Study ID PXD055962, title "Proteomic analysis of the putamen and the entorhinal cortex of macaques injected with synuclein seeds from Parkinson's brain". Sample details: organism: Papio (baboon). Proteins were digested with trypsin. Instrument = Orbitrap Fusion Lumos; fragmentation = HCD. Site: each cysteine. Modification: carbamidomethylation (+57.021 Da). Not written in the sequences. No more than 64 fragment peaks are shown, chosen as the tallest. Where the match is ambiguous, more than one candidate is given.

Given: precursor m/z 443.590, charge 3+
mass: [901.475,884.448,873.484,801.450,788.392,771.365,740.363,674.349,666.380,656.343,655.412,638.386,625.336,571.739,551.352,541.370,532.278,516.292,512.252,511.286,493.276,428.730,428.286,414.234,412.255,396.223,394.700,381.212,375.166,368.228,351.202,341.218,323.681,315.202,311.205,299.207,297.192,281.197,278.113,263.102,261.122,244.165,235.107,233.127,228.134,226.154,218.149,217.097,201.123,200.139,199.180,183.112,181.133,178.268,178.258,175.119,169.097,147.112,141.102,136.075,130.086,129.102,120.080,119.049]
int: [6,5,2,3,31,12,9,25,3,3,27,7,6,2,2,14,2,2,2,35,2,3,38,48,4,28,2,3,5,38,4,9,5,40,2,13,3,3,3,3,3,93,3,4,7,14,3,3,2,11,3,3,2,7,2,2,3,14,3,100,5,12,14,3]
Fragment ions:
- 147.112: y1
- 244.165: y2
- 315.202: y3
- 428.286: y4
- 541.370: y5
- 655.412: y6
- 299.207: b3
- 414.234: b4
- 511.286: b5
- 674.349: b6
- 788.392: b7
- 394.700: b7++
- 901.475: b8
- 129.102: y1-H2O
- 130.086: y1-NH3
- 226.154: y2-H2O
- 297.192: y3-H2O
- 638.386: y6-NH3
- 801.450: y7-NH3
- 169.097: b2-NH3
- 281.197: b3-H2O
- 141.102: b3-H2O++
- 396.223: b4-H2O
- 493.276: b5-H2O
- 656.343: b6-H2O
- 771.365: b7-NH3
- 884.448: b8-NH3
- 873.484: a8
- 200.139: internal-NI-CO
- 228.134: internal-NI
- 233.127: internal-PY-CO
- 261.122: internal-PY
- 278.113: internal-YN
- 341.218: internal-NIL
- 375.166: internal-PYN
- 412.255: internal-NILA
- 136.075: Y immonium
Best match: KGLDPYNILAPK
ID confidence: 0.99
Modified residues: none | Elemental formula: C62H101N15O17 | Bonds covered: 9 of 11 | Neutral mass: 1327.748 Da